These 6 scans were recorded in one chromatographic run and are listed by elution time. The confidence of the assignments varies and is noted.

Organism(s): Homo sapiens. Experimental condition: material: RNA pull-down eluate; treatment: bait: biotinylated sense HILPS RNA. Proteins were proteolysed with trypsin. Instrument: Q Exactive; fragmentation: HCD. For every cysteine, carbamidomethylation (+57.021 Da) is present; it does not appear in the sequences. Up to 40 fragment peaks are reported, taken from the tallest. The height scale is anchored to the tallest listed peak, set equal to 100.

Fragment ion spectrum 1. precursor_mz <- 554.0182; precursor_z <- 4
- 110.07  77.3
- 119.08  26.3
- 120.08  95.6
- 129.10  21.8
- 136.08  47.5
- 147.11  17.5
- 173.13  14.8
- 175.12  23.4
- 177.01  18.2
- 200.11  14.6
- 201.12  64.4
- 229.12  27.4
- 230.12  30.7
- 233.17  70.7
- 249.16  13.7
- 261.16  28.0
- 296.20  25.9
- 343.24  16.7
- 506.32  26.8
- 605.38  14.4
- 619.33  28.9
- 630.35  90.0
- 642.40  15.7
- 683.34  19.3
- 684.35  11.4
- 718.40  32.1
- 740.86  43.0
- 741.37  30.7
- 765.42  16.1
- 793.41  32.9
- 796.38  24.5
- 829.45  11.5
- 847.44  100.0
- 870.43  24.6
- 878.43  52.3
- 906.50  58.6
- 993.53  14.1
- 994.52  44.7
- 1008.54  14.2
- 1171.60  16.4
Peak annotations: immonium H (110.07), immonium F (120.08), immonium Y (136.08), y1 (175.12), a2 (201.12), b2 (229.12), int. TQ (230.12), y4 (506.32), y5 (605.38), y11(2+) (683.34), y12(2+) (740.86), y6 (765.42), y13-NH3(2+) (796.38), y14(2+) (878.43), y8 (1008.54), y9 (1171.60)
Candidate: VETQFQN[Deamidated]GHYDKCVFALR, probability 90%
Share of listed intensity explained: 44%; Precursor neutral mass: 2212.044 Da

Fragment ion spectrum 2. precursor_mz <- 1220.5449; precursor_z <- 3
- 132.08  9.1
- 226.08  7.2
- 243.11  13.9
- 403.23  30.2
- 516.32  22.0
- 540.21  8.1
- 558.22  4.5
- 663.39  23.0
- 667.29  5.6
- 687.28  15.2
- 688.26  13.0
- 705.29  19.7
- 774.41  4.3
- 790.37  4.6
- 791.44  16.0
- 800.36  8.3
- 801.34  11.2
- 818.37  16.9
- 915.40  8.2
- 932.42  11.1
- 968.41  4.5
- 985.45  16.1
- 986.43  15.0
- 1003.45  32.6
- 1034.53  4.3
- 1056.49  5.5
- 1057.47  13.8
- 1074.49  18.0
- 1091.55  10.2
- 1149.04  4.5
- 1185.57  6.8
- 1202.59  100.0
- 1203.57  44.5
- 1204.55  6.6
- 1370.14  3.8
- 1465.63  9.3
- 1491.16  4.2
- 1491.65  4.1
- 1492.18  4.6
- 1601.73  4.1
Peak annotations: b2-NH3 (226.08), b2 (243.11), y5 (667.29), y16(2+) (1056.49), y18(2+) (1149.04), y19-NH3(2+) (1204.55), y21(2+) (1370.14), y11 (1465.63), y23(2+) (1491.16)
Candidate: NQSQGYNQWQQGQFWGQKPWSQHYHQGYY selected as M+1, probability 40%; alternatively NQSQGYN[Deamidated]QWQQGQFWGQKPWSQHYHQGYY, probability 10%; alternatively NQSQGYNQ[Deamidated]WQQGQFWGQKPWSQHYHQGYY, probability 10%; alternatively NQSQ[Deamidated]GYNQWQQGQFWGQKPWSQHYHQGYY, probability 5%
Precursor neutral mass: 3658.613 Da (M+1 peak)

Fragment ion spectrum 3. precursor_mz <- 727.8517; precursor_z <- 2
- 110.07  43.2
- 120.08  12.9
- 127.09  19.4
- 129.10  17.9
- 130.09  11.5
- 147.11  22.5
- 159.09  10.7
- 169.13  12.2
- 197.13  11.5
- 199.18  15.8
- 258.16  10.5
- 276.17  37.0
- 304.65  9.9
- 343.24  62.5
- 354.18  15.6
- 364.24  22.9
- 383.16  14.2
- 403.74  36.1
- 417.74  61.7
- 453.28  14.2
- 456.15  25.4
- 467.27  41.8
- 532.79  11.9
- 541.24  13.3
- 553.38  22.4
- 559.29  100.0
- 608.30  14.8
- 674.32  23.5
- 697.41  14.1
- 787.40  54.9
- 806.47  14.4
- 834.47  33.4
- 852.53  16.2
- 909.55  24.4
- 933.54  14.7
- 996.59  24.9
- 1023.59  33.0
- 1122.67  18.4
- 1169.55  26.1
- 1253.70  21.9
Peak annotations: immonium W (159.09), a2 (258.16), y2 (276.17), int. D[Dehydrated]DGI (383.16), int. WD[Dehydrated]DG (456.15), y5 (559.29), y6 (674.32), y7 (787.40), y11 (1169.55)
Candidate: VWD[Dehydrated]DGIIDPADTR, probability 20%; alternatively VWDD[Dehydrated]GIIDPADTR, probability 15%
These differ only in where the modification sits.
Precursor neutral mass: 1453.689 Da

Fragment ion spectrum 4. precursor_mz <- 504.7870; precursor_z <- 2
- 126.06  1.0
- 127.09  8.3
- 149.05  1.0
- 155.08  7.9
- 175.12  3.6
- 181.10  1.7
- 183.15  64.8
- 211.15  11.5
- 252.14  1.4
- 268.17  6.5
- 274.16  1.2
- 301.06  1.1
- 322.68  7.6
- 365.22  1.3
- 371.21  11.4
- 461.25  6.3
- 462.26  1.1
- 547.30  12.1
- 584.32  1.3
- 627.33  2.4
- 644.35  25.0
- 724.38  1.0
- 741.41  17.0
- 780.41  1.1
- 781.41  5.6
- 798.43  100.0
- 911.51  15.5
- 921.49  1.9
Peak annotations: int. GP-CO (127.09), int. GP (155.08), y1 (175.12), a2 (183.15), b2 (211.15), int. GPP (252.14), b3 (268.17), y5(2+) (274.16), y6(2+) (322.68), b4 (365.22), y7(2+) (371.21), y5 (547.30), y6-NH3 (627.33), y6 (644.35), y7-NH3 (724.38), y7 (741.41), y8-NH3 (781.41), y8 (798.43), y9 (911.51)
Candidate: PIGPPPAGFR, probability 99%
Share of listed intensity explained: 95%; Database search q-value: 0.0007; Precursor neutral mass: 1007.559 Da

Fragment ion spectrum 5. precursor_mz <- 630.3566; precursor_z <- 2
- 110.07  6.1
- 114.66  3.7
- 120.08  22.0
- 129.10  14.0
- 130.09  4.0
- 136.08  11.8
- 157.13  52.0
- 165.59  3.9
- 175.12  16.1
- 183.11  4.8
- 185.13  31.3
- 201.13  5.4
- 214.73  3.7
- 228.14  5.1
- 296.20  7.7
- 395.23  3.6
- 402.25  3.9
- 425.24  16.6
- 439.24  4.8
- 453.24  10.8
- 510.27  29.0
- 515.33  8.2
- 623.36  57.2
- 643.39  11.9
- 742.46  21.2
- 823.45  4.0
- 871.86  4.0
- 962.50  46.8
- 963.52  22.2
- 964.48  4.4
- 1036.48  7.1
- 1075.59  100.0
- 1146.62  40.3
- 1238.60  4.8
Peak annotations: immonium Y (136.08), a2 (157.13), y1 (175.12), b2 (185.13), b4 (395.23), int. LD[Dehydrated]LE (453.24), y4 (510.27), y5 (623.36), y8 (962.50), y9 (1075.59), y10 (1146.62)
Candidate: LALD[Dehydrated]LEIATYR, probability 70%; alternatively LALD[Dehydrated]IEIATYR, probability 20%
The sequence fits with Ile and with Leu.
Precursor neutral mass: 1258.699 Da

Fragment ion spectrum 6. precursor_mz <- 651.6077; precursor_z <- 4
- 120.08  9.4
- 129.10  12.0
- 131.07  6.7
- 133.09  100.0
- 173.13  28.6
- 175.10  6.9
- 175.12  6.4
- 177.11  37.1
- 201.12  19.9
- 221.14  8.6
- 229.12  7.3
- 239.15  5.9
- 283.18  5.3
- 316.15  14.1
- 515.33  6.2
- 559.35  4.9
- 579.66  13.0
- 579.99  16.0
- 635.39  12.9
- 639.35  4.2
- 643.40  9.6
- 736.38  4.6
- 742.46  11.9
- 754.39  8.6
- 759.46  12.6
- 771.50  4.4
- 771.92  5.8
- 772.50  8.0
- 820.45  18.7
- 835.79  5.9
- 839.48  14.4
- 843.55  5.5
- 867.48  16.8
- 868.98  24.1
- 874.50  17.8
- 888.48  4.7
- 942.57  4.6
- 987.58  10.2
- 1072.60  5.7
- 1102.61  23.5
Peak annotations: y1 (175.12), a2 (201.12), b2 (229.12), y15(3+) (579.66), y15(3+) iso1 (579.99), b8-H2O (736.38), b8 (754.39), y13(2+) (771.92), y14(2+) (820.45), a9 (839.48), b9 (867.48), y15(2+) (868.98), y7 (888.48), y9 (1072.60)
Candidate: VEGRPGASLPPLDLQ[Deamidated]ALEKELVDR, probability 85%
Share of listed intensity explained: 31%; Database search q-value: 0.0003; Precursor neutral mass: 2602.402 Da